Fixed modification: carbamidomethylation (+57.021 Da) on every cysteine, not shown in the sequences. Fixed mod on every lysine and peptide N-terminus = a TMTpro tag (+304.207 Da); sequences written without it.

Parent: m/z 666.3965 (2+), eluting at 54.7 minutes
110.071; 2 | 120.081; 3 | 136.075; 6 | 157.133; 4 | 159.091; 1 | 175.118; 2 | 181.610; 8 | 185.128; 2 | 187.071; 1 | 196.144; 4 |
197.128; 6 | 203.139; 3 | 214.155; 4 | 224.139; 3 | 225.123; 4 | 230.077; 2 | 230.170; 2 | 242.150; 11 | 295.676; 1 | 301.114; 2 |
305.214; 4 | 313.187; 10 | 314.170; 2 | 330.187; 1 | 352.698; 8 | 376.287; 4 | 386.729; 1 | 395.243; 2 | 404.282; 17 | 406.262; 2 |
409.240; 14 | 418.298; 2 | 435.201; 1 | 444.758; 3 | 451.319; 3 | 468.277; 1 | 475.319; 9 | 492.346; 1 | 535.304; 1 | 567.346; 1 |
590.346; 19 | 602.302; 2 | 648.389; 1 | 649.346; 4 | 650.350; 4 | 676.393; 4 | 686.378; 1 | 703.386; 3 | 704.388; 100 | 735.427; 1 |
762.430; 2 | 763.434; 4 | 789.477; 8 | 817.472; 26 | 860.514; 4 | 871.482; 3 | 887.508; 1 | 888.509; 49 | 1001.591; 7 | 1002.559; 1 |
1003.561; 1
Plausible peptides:
- VADNLAIQLA	high, 99%
PTMs: only the fixed ones
Elemental formula: C53[13C]7H103N13[15N]2O18
Calculated mass: 1330.7781 Da
Mass error: +0.3 ppm
Matched intensity: 72%
Cleavages seen: 8 of 9
Source protein: Interleukin enhancer-binding factor 3 (ILF3, Q12906)
Location: 128-137
Taxon: Homo sapiens
Residues the ladder does not order: L9-A10
Interpreted peaks:
  704.388 b4
  888.509 b6
  817.472 b5
  590.346 b3
  404.282 b1
  242.150 internal IQ
  313.187 y3-H2O
  475.319 b2
  789.477 a5
  1001.591 b7
  214.155 internal IQ-CO
  305.214 cleaved tag
  676.393 a4
  376.287 a1
  860.514 a6
  203.139 y2
  871.482 b6-NH3
  185.128 y2-H2O
  230.077 internal DN
  301.114 internal ADN
  314.170 y3-NH3
  686.378 b4-H2O
  187.071 internal AD

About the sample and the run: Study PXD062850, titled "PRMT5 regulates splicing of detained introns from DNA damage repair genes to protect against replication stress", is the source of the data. Sample origin: Homo sapiens. Sample conditions: material: Merkel cell carcinoma cells. Digested with trypsin. The instrument was Orbitrap Eclipse, and the fragmentation method was HCD.